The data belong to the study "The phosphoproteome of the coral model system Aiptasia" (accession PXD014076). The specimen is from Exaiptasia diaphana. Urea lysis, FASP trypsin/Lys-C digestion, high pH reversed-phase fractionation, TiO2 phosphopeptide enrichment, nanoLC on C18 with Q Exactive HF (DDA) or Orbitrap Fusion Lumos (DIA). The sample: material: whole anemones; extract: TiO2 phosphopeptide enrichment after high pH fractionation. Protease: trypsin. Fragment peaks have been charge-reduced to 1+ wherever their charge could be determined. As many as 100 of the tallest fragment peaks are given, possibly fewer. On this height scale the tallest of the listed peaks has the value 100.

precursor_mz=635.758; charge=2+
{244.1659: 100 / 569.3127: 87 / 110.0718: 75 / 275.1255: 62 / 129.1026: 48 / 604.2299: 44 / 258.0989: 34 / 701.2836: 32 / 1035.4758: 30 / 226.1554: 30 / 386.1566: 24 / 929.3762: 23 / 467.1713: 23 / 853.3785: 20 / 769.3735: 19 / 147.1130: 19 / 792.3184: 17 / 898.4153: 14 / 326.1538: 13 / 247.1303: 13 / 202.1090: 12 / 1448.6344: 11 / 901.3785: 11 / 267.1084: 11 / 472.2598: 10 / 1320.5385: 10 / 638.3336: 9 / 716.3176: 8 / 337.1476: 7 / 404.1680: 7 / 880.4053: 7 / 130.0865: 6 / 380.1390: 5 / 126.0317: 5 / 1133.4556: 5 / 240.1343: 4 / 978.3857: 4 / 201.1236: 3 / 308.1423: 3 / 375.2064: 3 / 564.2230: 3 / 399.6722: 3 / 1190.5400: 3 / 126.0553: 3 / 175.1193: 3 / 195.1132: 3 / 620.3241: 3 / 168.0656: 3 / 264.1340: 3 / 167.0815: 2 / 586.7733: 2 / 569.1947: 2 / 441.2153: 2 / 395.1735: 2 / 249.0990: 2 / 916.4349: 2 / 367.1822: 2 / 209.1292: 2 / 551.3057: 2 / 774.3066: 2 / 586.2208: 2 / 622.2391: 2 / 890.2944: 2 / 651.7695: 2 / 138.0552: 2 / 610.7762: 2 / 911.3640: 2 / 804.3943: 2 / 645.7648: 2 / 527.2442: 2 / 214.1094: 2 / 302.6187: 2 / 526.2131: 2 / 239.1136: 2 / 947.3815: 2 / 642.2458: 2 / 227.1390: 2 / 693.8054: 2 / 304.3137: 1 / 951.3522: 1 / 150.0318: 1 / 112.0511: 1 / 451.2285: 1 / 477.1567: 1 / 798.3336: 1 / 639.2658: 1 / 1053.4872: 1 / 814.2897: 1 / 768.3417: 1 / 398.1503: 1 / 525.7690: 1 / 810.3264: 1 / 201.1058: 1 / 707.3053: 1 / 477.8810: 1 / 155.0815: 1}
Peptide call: HHEMS(ph)PPMPK (0.99)
Elemental formula: C51H80N15O17PS2
Calculated monoisotopic mass: 1269.5036 Da
Bonds covered: 8 of 9
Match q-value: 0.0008
Interpreted peaks:
244.1659: y2
569.3127: y5
110.0718: imm(H)
275.1255: b2
129.1026: y1-H2O
604.2299: b5-H3PO4
701.2836: b6-H3PO4
1035.4758: y9-H3PO4
226.1554: y2-H2O
386.1566: b3-H2O
929.3762: b8-H3PO4
769.3735: y7-H3PO4
147.1130: y1
898.4153: y8-H3PO4
326.1538: int PPM
247.1303: a2
267.1084: int HE
472.2598: y4
638.3336: y6-H3PO4
404.1680: b3
130.0865: y1-NH3
380.1390: int HEM-H2O
1133.4556: y9
978.3857: y8-H2O
375.2064: y3
399.6722: b7-H3PO4++
195.1132: int PP
586.7733: precursor-H3PO4++
249.0990: int HE-H2O
302.6187: b5-H3PO4++
239.1136: int HE-CO
227.1390: y2-NH3
798.3336: b7-H3PO4
398.1503: int HEM